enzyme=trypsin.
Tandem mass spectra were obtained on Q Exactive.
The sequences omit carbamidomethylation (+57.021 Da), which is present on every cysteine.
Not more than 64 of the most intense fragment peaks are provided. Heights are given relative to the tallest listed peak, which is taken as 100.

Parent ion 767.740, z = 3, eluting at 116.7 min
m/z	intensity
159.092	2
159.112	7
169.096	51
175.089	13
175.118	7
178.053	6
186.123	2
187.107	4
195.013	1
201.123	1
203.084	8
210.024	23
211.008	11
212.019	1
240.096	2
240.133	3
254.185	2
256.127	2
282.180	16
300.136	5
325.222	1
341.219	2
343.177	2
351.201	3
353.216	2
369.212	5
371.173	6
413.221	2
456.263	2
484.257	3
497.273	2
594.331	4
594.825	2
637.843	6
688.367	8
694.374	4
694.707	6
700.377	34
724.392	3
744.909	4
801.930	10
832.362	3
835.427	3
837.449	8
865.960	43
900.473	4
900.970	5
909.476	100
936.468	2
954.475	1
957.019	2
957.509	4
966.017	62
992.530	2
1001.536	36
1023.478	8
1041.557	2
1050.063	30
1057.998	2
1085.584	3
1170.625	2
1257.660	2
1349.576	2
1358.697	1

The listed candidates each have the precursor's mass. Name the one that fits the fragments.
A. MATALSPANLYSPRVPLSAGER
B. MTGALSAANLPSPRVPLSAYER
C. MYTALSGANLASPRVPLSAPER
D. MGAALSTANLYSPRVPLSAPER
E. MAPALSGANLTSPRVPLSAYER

Answer: E

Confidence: 0.99
Assigned peaks: 175.118 (y1), 835.427 (y7), 594.331 (y10^2+), 637.843 (y11^2+), 688.367 (y12^2+), 744.909 (y13^2+), 801.930 (y14^2+), 837.449 (y15^2+), 865.960 (y16^2+), 909.476 (y17^2+), 966.017 (y18^2+), 1001.536 (y19^2+), 1050.063 (y20^2+), 700.377 (y20^3+), 1085.584 (y21^2+), 203.084 (b2), 300.136 (b3), 371.173 (b4), 484.257 (b5), 1170.625 (y10-NH3), 1257.660 (y11-NH3), 1358.697 (y12-NH3), 900.473 (y17-H2O^2+), 900.970 (y17-NH3^2+), 957.019 (y18-H2O^2+), 957.509 (y18-NH3^2+), 992.530 (y19-H2O^2+), 1041.557 (y20-NH3^2+), 175.089 (a2), 343.177 (a4), 456.263 (a5), 169.096 (internal AP), 201.123 (internal LS), 240.133 (internal APA), 282.180 (internal PAL), 353.216 (internal APAL), 369.212 (internal PALS), 497.273 (internal PALSGA)